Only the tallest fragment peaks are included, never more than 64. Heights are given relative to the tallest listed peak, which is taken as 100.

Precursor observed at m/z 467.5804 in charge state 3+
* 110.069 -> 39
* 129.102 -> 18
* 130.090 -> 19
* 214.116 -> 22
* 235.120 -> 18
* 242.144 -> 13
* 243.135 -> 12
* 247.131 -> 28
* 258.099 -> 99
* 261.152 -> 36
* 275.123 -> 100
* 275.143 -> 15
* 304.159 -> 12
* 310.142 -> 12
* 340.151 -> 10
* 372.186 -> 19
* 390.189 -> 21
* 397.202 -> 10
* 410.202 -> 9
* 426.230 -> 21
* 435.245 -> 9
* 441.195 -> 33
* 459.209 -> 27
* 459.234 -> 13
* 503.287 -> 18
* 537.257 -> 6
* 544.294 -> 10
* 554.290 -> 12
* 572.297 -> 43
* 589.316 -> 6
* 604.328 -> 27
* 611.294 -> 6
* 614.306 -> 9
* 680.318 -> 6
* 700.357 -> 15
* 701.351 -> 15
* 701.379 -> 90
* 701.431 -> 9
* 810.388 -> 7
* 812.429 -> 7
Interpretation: HHPSIQPTLEGGK
Certainty: 0.99
Mods: none
Mass error: -1.0 ppm
Taxon: Mus musculus
Observed mass: 1399.719 Da
Stretches of unproven order: P3-S4, L9-E10, G11-K13
Fragment ions: 110.07 = Imm-H, 129.10 = y1-H2O, 235.12 = internal-HP, 243.14 = y5-H2O^2+, 247.13 = a2, 261.15 = y3, 275.12 = b2, 372.19 = y4-H2O, 441.20 = b4-H2O, 459.21 = b4, 503.29 = y5, 544.29 = a5, 554.29 = b5-H2O, 572.30 = b5, 604.33 = y6, 700.36 = b6, 701.38 = y7, 812.43 = y8-NH3

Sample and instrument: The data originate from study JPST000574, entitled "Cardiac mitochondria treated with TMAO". Sampled organism(s): Mus musculus. Cardiac mitochondrial fractions; SDS-PAGE lanes cut into 7 sections, in-gel trypsin digestion; nano-LC (ChromeXP C18 chip, trap and elute, 40 min gradient) coupled to TripleTOF 5600+ via nano-ESI, duplicate injections. The sample: run type: fraction series; material: cardiac mitochondria; extract: SDS-PAGE in-gel tryptic digest. Proteins were cut into peptides with trypsin. Instrument: TripleTOF 5600.